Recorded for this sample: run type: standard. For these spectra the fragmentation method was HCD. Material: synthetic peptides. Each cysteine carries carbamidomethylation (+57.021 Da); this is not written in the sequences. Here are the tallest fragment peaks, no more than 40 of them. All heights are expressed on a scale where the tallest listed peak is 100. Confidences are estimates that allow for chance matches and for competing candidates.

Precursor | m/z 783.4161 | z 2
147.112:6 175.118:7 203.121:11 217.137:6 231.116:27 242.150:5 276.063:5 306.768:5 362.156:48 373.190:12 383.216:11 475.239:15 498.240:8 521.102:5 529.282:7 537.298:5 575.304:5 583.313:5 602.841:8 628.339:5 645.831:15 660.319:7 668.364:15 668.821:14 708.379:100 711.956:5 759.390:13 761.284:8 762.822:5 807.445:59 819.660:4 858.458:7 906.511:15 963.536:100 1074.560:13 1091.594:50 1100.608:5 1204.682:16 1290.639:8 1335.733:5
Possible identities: {"MVMLQGVVPLDAHR": "99%"}
Mods: none | Formula: C68H116N20O18S2 | Theoretical neutral mass: 1564.8218 Da | Mass error: -2.6 ppm | Backbone bonds with an ion: 10 of 13
Fragment assignments:
| m/z | ion |
|---|---|
| 708.379 | y6 |
| 963.536 | y9 |
| 807.445 | y7 |
| 1091.594 | y10 |
| 362.156 | b3 |
| 231.116 | b2 |
| 1204.682 | y11 |
| 906.511 | y8 |
| 475.239 | b4 |
| 668.364 | y12(2+) |
| 759.390 | b7 |
| 1074.560 | y10-NH3 |
| 373.190 | MLQ internal |
| 383.216 | y3 |
| 203.121 | a2 |
| 498.240 | y4 |
| 602.841 | y11(2+) |
| 175.118 | y1 |
| 660.319 | b6 |
| 858.458 | b8 |
| 242.150 | LQ internal |
| 537.298 | y10-H2O(2+) |